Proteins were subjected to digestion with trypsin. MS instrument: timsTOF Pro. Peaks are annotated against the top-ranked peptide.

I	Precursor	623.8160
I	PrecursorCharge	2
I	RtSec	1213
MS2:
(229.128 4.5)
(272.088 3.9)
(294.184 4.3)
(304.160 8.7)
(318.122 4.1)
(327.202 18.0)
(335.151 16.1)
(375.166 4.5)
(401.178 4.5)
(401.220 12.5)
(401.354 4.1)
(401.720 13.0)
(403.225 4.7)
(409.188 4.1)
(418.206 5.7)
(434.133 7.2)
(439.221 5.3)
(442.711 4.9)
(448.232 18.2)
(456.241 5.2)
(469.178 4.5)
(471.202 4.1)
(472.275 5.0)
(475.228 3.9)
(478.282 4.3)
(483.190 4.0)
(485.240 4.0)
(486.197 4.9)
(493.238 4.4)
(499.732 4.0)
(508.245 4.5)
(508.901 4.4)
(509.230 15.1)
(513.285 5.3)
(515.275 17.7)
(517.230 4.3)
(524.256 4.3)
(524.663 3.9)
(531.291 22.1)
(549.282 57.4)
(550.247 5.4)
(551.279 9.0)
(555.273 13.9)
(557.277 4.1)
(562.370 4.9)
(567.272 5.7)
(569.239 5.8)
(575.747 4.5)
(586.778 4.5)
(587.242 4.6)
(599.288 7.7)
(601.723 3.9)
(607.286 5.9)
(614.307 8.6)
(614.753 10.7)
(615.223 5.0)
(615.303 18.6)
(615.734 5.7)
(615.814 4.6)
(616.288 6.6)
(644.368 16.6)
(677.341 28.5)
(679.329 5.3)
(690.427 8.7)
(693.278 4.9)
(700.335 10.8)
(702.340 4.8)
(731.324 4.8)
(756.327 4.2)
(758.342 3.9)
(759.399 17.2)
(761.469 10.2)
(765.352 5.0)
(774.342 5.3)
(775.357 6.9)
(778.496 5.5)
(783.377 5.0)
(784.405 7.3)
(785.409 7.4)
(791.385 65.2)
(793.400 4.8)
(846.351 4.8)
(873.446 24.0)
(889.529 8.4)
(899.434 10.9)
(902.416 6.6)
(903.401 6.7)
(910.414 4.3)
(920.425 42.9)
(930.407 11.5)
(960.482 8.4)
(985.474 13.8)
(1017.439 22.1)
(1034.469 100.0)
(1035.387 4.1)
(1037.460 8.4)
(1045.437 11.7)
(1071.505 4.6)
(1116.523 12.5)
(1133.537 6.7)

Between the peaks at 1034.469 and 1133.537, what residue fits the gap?
Measured gap 99.068 versus residue mass 99.068: a match to valine (V).

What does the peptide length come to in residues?
Residue count: 10.

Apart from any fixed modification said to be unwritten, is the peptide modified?
Yes. Mods: carbamidomethylation on C9.

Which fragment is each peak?
y2	335.151
y3	448.232
y4	549.282
y5	677.341
y6	791.385
y7	920.425
y8	1034.469
y9	1133.537
y9(2+)	567.272
b3	327.202
b4	456.241
y2-NH3	318.122
y7-H2O	902.416
y7-NH3	903.401
y8-NH3	1017.439
y8-NH3(2+)	509.230
b4-NH3	439.221
parent-NH3(2+)	615.303
NENQ internal	486.197

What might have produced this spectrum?
1. LVNENQTLC[+57.0215]R [99%]